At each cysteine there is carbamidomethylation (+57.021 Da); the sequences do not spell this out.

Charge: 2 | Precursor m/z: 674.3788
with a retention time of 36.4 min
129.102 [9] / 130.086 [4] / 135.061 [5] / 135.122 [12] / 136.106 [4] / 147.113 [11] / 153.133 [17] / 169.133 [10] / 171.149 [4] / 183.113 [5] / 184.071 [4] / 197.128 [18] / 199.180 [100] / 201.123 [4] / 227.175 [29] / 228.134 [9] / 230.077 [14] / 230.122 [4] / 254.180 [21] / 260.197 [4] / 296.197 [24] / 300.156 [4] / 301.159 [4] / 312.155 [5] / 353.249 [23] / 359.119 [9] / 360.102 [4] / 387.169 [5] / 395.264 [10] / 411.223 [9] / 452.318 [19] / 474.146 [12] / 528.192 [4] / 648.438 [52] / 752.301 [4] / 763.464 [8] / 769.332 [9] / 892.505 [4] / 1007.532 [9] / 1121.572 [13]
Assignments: 153.133: y1 +K(+6) | 254.180: y2 +T | 353.249: y3 +V | 452.318: y4 +V | 648.438: y6 +PV | 763.464: y7 +D | 892.505: y8 +E | 1007.532: y9 +D | 1121.572: y10 +N | 227.175: b2 +LL | 135.122: y1-H2O | 136.106: y1-NH3 | 199.180: a2 | 169.133: PV-CO internal | 183.113: VT-H2O internal | 197.128: PV internal | 201.123: VT internal | 228.134: LN internal | 230.077: ND internal | 296.197: PVV internal | 312.155: DPV internal | 359.119: NDE internal | 360.102: DED internal | 395.264: PVVV internal | 411.223: DPVV internal | 474.146: NDED internal
Candidate sequences:
#1 LLNDEDPVVVTK(+6), 99%
Modifications: a heavy SILAC label on K12
Monoisotopic mass: 1346.7389 Da
Bond coverage: 9 of 11
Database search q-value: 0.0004
Protein match: Junction plakoglobin (Jup, Q02257)
Protein positions: 150-161
Measured neutral mass: 1346.743 Da
Residues the ladder does not order: P7-V8

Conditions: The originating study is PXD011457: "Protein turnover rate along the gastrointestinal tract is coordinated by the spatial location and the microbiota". organism=Mus musculus. The study measures protein turnover and expression of intestinal epithelial cell proteins in mice by in vivo stable isotope labelling over time. Five intestinal segments are compared, and germ-free mice are compared with conventionally raised mice. Epithelial cells were lysed in boiling SDS buffer, digested with LysC by FASP and fractionated by SAX into pH fractions. Mucus samples were prepared by FASP with guanidinium chloride. Analysis was by nanoLC-MS/MS on a Q Exactive. Conditions of this sample: treatment: germ-free. Note that fragmentation was by HCD.